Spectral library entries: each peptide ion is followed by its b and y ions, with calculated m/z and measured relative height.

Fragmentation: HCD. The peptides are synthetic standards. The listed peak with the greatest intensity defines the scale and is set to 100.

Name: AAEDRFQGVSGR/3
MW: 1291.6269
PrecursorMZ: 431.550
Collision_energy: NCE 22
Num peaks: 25
143.081 12 b2
160.090 1 y3++
175.119 1 y1
209.624 1 y4++
232.140 1 y2
272.124 1 b3
272.130 1 b5++
302.164 1 y6++
319.172 6 y3
345.664 1 b6++
375.698 1 y7++
409.693 2 b7++
418.241 1 y4
438.204 1 b8++
453.749 3 y8++
475.262 9 y5
487.738 1 b9++
511.262 19 y9++
543.252 1 b5
575.784 100 y10++
611.302 28 y11++
690.321 1 b6
750.389 1 y7
818.379 1 b7
875.401 2 b8

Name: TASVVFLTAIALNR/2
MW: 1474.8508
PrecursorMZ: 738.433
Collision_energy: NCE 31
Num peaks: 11
173.092 10 b2
175.119 22 y1
260.124 8 b3
359.193 20 b4
473.283 10 y4
586.367 11 y5
657.404 26 y6
758.452 65 y7
871.536 47 y8
1018.604 100 y9
1117.673 42 y10

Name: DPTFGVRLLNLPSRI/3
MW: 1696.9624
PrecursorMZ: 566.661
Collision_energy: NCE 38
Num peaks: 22
132.102 2 y1
213.087 24 b2
236.648 7 y4++
288.203 1 y2
314.135 21 b3
375.235 5 y3
387.201 2 b7++
461.203 1 b4
472.288 61 y4
541.346 4 y9++
585.372 10 y5
590.880 10 y10++
619.391 100 y11++
692.925 99 y12++
699.415 20 y6
743.449 89 y13++
783.941 2 b14++
791.975 3 y14++
812.499 10 y7
925.583 7 y8
999.562 2 b9
1113.605 3 b10

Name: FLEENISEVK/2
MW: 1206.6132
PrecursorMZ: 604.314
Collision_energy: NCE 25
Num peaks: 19
147.113 8 y1
246.181 10 y2
261.160 57 b2
345.195 1 y6++
375.224 3 y3
390.202 10 b3
462.256 20 y4
474.238 5 y8++
519.245 4 b4
530.780 10 y9++
575.340 5 y5
633.288 2 b5
689.383 12 y6
746.372 3 b6
818.425 27 y7
833.404 1 b7
947.468 100 y8
962.447 2 b8
1060.552 9 y9

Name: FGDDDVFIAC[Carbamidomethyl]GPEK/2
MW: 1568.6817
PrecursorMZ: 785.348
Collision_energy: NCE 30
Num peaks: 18
147.113 9 y1
205.097 11 b2
320.124 16 b3
373.208 15 y3
430.230 24 y4
435.151 21 b4
550.178 22 b5
590.260 34 y5
649.246 10 b6
661.297 69 y6
774.381 47 y7
796.315 5 b7
921.450 100 y8
1020.518 20 y9
1135.545 14 y10
1365.599 10 y12
1422.621 13 y13
1423.583 5 b13

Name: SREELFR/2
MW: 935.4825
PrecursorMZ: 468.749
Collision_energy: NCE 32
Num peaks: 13
175.119 94 y1
244.140 15 b2
251.616 2 b4++
308.158 1 b5++
322.187 20 y2
373.183 9 b3
425.233 11 y6++
435.271 46 y3
502.226 67 b4
564.314 42 y4
615.310 87 b5
693.357 100 y5
762.378 58 b6

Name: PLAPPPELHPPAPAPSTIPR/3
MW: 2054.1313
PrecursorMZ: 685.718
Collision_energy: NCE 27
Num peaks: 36
175.119 1 y1
211.144 54 b2
272.172 1 y2
282.181 53 b3
335.698 3 y6++
379.234 5 b4
385.256 1 y3
419.743 2 y8++
455.261 1 y9++
476.287 1 b5
476.766 3 b9++
503.788 1 y10++
525.293 1 b10++
552.314 49 y11++
609.338 1 b12++
620.844 2 y12++
670.388 5 y6
693.382 1 b14++
702.382 2 b7
741.425 1 y7
741.907 1 y14++
741.909 1 b15++
790.433 13 y15++
815.466 2 b8
838.478 6 y8
838.960 40 y16++
887.486 100 y17++
909.515 1 y9
923.005 44 y18++
952.525 6 b9
979.547 5 y19++
1006.568 5 y10
1103.621 15 y11
1240.680 2 y12
1579.859 1 y15
1676.912 1 y16

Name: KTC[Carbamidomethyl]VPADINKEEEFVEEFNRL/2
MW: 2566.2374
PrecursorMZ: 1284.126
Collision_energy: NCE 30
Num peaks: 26
230.150 6 b2
390.181 17 b3
402.246 7 y3
489.249 100 b4
549.314 21 y4
586.302 3 b5
657.339 17 b6
678.357 27 y5
772.366 61 b7
807.400 23 y6
885.450 20 b8
898.447 6 y14++
906.468 13 y7
955.960 4 y15++
999.493 8 b9
1040.005 87 y17++
1053.536 19 y8
1089.539 24 y18++
1127.588 11 b10
1169.555 37 y19++
1182.579 14 y9
1218.579 10 b20++
1220.078 28 y20++
1311.622 13 y10
1385.673 4 b12
1440.664 7 y11